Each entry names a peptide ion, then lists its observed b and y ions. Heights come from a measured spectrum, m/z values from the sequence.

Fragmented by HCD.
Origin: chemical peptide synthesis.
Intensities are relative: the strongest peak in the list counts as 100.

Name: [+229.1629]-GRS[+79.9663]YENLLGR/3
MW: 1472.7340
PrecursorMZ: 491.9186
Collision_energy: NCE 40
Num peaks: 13
175.119 98 y(1)
222.150 100 b(2)++
232.140 56 y(2)
287.192 17 b(1)
305.649 44 b(3)++
345.224 79 y(3)
451.702 22 b(5)++
458.309 55 y(4)
508.724 63 b(6)++
565.266 8 b(7)++
572.352 94 y(5)
701.394 30 y(6)
864.457 34 y(7)

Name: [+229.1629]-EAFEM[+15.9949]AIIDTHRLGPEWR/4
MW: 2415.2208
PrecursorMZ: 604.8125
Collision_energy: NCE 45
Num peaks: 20
175.119 73 y(1)
350.858 3 y(8)+++
359.213 49 b(1)
361.198 65 y(2)
430.250 96 b(2)
457.254 3 y(7)++
525.783 7 y(8)++
576.307 50 y(9)++
577.318 99 b(3)
587.294 7 y(4)
633.821 12 y(10)++
644.315 23 y(5)
690.363 28 y(11)++
706.361 100 b(4)
746.905 9 y(12)++
757.399 35 y(6)
782.423 11 y(13)++
853.396 18 b(5)
924.433 9 b(6)
1050.559 3 y(8)

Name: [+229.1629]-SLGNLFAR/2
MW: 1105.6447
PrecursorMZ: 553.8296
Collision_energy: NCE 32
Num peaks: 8
175.119 100 y(1)
246.156 6 y(2)
393.224 5 y(3)
506.309 9 y(4)
601.351 37 b(4)
714.435 51 b(5)
861.503 42 b(6)
932.540 75 b(7)

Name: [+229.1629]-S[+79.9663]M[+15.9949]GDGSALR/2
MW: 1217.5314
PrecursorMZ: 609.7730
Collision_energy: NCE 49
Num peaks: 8
175.119 95 y(1)
288.203 10 y(2)
359.240 16 y(3)
397.169 6 b(1)
446.272 4 y(4)
503.294 100 y(5)
618.321 5 y(6)
675.342 22 y(7)

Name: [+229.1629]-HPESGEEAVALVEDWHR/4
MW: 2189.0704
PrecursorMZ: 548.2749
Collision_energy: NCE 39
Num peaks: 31
175.119 15 y(1)
249.632 1 y(3)++
297.166 4 b(3)++
307.146 1 y(4)++
312.178 6 y(2)
340.682 3 b(4)++
367.229 30 b(1)
369.193 6 b(5)++
371.667 2 y(5)++
421.201 3 y(6)++
433.714 27 b(6)++
477.743 1 y(7)++
498.235 80 b(7)++
513.262 2 y(8)++
533.258 2 y(14)+++
533.754 100 b(8)++
583.288 13 b(9)++
593.324 6 b(3)
613.284 14 y(4)
618.807 4 b(10)++
680.357 3 b(4)
737.378 2 b(5)
742.327 27 y(5)
841.395 21 y(6)
866.421 4 b(6)
954.479 8 y(7)
995.463 3 b(7)
1025.516 8 y(8)
1066.500 8 b(8)
1124.585 1 y(9)
1236.606 1 b(10)

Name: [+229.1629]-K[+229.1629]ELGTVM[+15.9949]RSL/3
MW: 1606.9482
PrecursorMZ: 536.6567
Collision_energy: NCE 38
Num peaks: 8
219.134 25 y(2)
294.218 25 b(1)++
358.739 100 b(2)++
415.281 50 b(3)++
443.792 25 b(4)++
494.316 100 b(5)++
543.850 100 b(6)++
695.418 100 b(8)++

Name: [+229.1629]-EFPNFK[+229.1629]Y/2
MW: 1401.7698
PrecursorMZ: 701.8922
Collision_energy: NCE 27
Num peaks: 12
359.213 56 b(1)
449.255 3 y(5)++
506.281 71 b(2)
522.789 6 y(6)++
539.339 13 y(2)
611.355 47 b(6)++
686.407 9 y(3)
717.377 11 b(4)
800.450 7 y(4)
864.445 8 b(5)
897.503 100 y(5)
1044.572 49 y(6)

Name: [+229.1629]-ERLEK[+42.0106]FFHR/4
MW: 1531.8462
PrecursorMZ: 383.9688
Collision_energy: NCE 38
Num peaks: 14
156.593 22 y(2)++
175.119 93 y(1)
230.127 5 y(3)++
258.161 25 b(2)++
312.178 100 y(2)
314.703 8 b(3)++
359.213 7 b(1)
379.224 77 b(4)++
459.246 57 y(3)
464.277 40 b(5)++
537.811 12 b(6)++
606.315 18 y(4)
757.441 20 b(4)
927.546 4 b(5)

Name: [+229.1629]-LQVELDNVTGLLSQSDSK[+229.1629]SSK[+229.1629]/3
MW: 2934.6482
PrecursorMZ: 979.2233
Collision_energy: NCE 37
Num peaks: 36
343.254 59 b(1)
376.276 44 y(1)
454.302 4 y(4)++
463.308 15 y(2)
471.313 74 b(2)
497.818 100 y(5)++
550.340 30 y(3)
555.332 7 y(6)++
570.381 44 b(3)
598.848 11 y(7)++
662.877 15 y(8)++
699.424 74 b(4)
706.393 33 y(9)++
812.508 30 b(5)
819.477 7 y(11)++
847.988 26 y(12)++
898.512 26 y(13)++
907.598 7 y(4)
927.535 70 b(6)
948.046 15 y(14)++
994.630 26 y(5)
1005.068 22 y(15)++
1041.578 52 b(7)
1062.581 11 y(16)++
1109.657 11 y(6)
1119.123 7 y(17)++
1140.646 22 b(8)
1183.644 7 y(18)++
1196.689 19 y(7)
1233.179 4 y(19)++
1241.694 7 b(9)
1298.715 11 b(10)
1324.747 11 y(8)
1411.779 30 y(9)
1524.863 11 y(10)
1694.969 4 y(12)

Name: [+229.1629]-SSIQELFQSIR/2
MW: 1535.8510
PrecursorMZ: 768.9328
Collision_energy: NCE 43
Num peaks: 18
175.119 73 y(1)
288.203 13 y(2)
317.202 32 b(1)
375.235 15 y(3)
404.234 49 b(2)
503.294 9 y(4)
517.318 39 b(3)
645.377 42 b(4)
650.362 16 y(5)
763.446 29 y(6)
774.419 100 b(5)
887.504 47 b(6)
892.489 10 y(7)
1020.547 15 y(8)
1034.572 16 b(7)
1133.631 6 y(9)
1162.631 6 b(8)
1220.663 13 y(10)